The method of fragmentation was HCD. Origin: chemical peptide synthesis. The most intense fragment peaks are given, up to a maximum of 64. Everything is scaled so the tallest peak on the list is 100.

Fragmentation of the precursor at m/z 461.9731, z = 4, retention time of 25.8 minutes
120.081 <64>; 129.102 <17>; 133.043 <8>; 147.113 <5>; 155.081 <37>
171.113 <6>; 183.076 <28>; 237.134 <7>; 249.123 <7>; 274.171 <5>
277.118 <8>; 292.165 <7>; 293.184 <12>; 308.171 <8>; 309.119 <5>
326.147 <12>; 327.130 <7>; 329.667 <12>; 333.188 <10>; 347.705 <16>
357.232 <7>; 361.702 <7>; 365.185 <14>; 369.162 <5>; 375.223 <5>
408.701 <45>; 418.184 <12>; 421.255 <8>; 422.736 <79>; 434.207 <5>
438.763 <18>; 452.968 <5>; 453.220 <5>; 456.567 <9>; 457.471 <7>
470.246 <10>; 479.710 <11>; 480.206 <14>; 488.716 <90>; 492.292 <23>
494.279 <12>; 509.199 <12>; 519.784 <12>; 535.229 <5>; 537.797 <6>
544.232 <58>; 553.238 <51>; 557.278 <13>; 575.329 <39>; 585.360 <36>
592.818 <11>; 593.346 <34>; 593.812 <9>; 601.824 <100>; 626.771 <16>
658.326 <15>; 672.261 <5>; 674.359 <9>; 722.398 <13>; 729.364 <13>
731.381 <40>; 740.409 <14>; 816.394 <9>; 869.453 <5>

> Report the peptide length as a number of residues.
A total of 17 residues.

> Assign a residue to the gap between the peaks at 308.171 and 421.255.
For a gap of 113.084, the match is leucine or isoleucine (L/I), with residue mass 113.084.

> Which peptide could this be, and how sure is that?
VHALATFEC(cam)SATSHASR [99%]

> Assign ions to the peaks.
333.19 y3+ +ASR, 470.25 y4+ +H, 557.28 y5+ +S, 658.33 y6+ +T, 329.67 y6++, 729.36 y7+ +A, 365.19 y7++, 816.39 y8+ +S, 408.70 y8++, 488.72 y9++ +C(cam), 326.15 y9+++, 553.24 y10++ +E, 369.16 y10+++, 626.77 y11++ +F, 418.18 y11+++, 237.13 b2+ +VH, 308.17 b3+ +A, 421.26 b4+ +L, 492.29 b5+ +A, 593.35 b6+ +T, 740.41 b7+ +F, 869.45 b8+ +E, 453.22 y4-NH3+, 479.71 y9-H2O++, 480.21 y9-NH3++, 544.23 y10-H2O++, 575.33 b6-H2O+, 722.40 b7-H2O+, 361.70 b7-H2O++, 457.47 prec-H2O++++, 249.12 TF internal, 277.12 FE internal, 120.08 imm. F, 133.04 imm. C(cam)